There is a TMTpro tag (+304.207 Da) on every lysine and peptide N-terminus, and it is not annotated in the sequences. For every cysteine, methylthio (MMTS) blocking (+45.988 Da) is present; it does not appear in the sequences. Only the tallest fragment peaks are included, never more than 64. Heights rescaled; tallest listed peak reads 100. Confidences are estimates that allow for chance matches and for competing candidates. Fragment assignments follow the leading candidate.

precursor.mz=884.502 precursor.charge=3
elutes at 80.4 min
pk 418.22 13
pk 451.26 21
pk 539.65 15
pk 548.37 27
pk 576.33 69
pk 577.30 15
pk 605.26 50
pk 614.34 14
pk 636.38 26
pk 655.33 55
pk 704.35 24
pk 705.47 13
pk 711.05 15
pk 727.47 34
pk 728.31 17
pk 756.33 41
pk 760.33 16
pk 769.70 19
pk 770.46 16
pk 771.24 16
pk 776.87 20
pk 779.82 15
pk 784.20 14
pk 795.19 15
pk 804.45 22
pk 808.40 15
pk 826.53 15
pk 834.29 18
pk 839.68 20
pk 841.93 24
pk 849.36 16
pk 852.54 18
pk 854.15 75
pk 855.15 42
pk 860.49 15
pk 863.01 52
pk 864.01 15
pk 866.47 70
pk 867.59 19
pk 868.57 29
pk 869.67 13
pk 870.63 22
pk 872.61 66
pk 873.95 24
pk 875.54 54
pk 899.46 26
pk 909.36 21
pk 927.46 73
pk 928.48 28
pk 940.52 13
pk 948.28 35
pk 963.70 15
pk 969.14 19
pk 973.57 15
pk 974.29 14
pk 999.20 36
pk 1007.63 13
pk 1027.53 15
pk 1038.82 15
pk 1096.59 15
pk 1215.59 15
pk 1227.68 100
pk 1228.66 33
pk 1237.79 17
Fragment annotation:
* 451.26 = y1
* 548.37 = a3
* 576.33 = b3
* 577.30 = b3 13C
* 605.26 = b10-H2O(2+)
* 614.34 = b10(2+)
* 655.33 = y3
* 756.33 = y4
* 769.70 = y12(2+) or b13(2+)
* 854.15 = b15-H2O(2+)
* 863.01 = b15(2+)
* 927.46 = y6
* 928.48 = y6 13C
* 940.52 = b7
* 948.28 = b17(2+)
* 999.20 = b18(2+)
* 1027.53 = b8 or b19(2+)
* 1038.82 = y18(2+)
* 1096.59 = b9-H2O or y8-NH3
* 1227.68 = b10
* 1228.66 = b10 13C
Rank 1: TAVPPGLSSLPLTSVGNTGM[Oxidation]K
Reliability: 0.99
Competing matches: n/a
PTMs: oxidation on M20
Formula: C104[13C]14H201N25[15N]4O36S
Calculated monoisotopic mass: 2650.4861 Da
Cleavages seen: 7 of 20
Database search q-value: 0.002
Precursor neutral mass: 2650.484 Da
Stretches of unproven order: T1-V3, P4-L7, S8-L10, P11-V15, G16-N17, G19-M20

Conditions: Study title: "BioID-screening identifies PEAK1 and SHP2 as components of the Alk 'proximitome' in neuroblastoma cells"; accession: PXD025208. Organism(s): Homo sapiens. The sample: strain: neuroblastoma cell line expressing inducible ALK-BirA*; material: cells; extract: streptavidin pull-down of biotinylated proteins. Digestion: trypsin. Spectra were recorded on Orbitrap Fusion Lumos using CID fragmentation. The fragment scans are low resolution (about ±0.5 m/z).